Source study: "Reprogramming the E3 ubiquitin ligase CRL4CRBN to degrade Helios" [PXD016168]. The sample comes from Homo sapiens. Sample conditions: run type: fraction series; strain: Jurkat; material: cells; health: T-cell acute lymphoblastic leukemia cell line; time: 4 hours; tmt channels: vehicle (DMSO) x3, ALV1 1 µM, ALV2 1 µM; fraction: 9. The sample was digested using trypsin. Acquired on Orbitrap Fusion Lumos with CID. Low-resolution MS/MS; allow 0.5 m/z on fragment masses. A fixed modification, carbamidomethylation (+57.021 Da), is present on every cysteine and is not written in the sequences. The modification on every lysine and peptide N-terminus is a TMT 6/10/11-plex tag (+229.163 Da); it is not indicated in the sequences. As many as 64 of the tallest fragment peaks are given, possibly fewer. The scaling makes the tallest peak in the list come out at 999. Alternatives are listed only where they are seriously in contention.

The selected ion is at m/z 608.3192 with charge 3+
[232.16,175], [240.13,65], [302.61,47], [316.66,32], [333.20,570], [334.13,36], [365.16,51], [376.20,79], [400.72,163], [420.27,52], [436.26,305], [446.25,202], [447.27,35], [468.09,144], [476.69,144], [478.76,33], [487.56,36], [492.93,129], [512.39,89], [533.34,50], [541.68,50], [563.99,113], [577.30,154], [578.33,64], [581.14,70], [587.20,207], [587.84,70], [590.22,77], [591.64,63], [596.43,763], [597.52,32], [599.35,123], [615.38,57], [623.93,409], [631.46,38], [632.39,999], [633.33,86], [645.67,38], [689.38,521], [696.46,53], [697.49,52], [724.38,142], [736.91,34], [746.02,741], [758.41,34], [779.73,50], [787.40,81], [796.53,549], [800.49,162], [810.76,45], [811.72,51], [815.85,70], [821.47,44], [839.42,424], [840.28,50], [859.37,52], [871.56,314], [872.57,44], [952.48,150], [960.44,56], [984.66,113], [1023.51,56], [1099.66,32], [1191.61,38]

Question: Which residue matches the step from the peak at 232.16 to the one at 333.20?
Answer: The observed gap, 101.04, agrees with the residue mass of threonine (T), 101.05.

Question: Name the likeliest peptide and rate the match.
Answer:
* M[Oxidation]VGVPAALDM[Oxidation]MLTGR (high, 98%)

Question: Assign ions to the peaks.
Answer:
232.16	y2
333.20	y3
446.25	y4
577.30	y5
724.38	y6
839.42	y7
420.27	y7++
952.48	y8
476.69	y8++
1023.51	y9
512.39	y9++
1191.61	y11
596.43	y11++
533.34	b3
632.39	b4
800.49	b6
400.72	b6++
871.56	b7
436.26	b7++
984.66	b8
492.93	b8++
1099.66	b9
623.93	b10++
689.38	b11++
746.02	b12++
796.53	b13++
736.91	b12-H2O++
787.40	b13-H2O++
447.27	y4 iso1
578.33	y5 iso1
633.33	b4 iso1
840.28	y7 iso1
872.57	b7 iso1

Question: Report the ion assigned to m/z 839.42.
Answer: The peak at m/z 839.42 is assigned to y7, which represents the last 7 residues (DMMLTGR), charge 1+.

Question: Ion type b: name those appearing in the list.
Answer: b3, b4, b6, b7, b8, b9, b10, b11, b12 and b13.

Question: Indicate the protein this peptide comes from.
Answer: Trifunctional enzyme subunit alpha, mitochondrial (HADHA, P40939), residues 191 to 205.

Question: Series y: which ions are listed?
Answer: y2, y3, y4, y5, y6, y7, y8, y9 and y11.